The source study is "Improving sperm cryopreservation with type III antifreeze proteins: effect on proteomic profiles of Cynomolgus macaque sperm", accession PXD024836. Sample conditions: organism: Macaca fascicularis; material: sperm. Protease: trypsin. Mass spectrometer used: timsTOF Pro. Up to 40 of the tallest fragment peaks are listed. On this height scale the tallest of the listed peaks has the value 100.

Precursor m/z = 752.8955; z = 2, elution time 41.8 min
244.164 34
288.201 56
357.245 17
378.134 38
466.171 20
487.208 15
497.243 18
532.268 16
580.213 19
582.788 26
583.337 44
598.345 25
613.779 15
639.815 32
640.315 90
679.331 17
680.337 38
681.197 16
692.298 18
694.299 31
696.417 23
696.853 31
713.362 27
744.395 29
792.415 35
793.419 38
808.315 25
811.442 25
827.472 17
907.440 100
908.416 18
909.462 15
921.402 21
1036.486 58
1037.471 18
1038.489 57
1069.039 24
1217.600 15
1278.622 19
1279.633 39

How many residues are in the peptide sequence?
A total of 12 residues.

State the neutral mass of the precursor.
The m/z less the proton mass (1.00728), all multiplied by 2, is 1503.776 Da.

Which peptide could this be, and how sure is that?
LINKEDIFEDLR
Confidence in the match: 99%

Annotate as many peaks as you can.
{"y2": 288.20, "int NKED": 487.21, "y4": 532.27, "y9²⁺": 582.79, "b5": 598.35, "y10²⁺": 639.82, "y5": 679.33, "precursor-NH3²⁺": 744.40, "y6": 792.42, "y7": 907.44, "y8": 1036.49, "b10": 1217.60, "y10": 1278.62}

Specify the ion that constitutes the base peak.
The ion observed at m/z 907.440 is y7. It represents the last 7 residues (DIFEDLR), charge 1+.

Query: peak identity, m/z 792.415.
It is y6 at m/z 792.415: the last 6 residues (IFEDLR), charge 1+.

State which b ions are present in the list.
b5 and b10.

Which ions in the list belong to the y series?
y2, y4, y5, y6, y7, y8, y9 and y10.